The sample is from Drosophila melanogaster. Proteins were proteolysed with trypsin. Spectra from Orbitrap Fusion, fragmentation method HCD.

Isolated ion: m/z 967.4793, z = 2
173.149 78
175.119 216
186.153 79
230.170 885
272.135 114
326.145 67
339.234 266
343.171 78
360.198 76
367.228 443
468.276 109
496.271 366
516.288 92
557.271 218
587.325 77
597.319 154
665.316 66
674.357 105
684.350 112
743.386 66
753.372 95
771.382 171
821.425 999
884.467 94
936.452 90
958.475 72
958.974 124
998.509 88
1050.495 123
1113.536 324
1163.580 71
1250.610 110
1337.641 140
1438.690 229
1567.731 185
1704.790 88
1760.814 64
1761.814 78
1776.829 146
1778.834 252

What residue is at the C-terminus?
Arginine [R].

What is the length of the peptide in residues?
16 residues long.

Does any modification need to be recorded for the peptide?
Yes - a TMT 6/10/11-plex tag on the N-terminus.

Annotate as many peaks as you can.
175.12 [y(1)], 360.20 [y(3)], 516.29 [y(5)], 587.33 [y(6)], 674.36 [y(7)], 821.43 [y(8)], 936.45 [y(9)], 1050.50 [y(10)], 1163.58 [y(11)], 1250.61 [y(12)], 1337.64 [y(13)], 1438.69 [y(14)], 1567.73 [y(15)], 367.23 [b(1)], 496.27 [b(2)], 597.32 [b(3)], 684.35 [b(4)], 771.38 [b(5)], 884.47 [b(6)], 998.51 [b(7)], 1113.54 [b(8)], 557.27 [b(8)++], 272.14 [y(2)-NH3], 343.17 [y(3)-NH3], 753.37 [b(5)-H2O], 665.32 [b(10)-H2O++], 339.23 [a(1)], 468.28 [a(2)], 743.39 [a(5)], 958.48 [p-H2O++], 958.97 [p-NH3++], 230.17 [cleaved tag]

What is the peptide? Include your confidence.
- (tmt)-HETSSINDFSAGVANR (prob. 99%)

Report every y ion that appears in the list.
y1, y3, y5, y6, y7, y8, y9, y10, y11, y12, y13, y14 and y15.

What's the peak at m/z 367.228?
You are looking at b(1) at m/z 367.228, which corresponds to the first residue (H), charge 1+.

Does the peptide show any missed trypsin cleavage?
None present.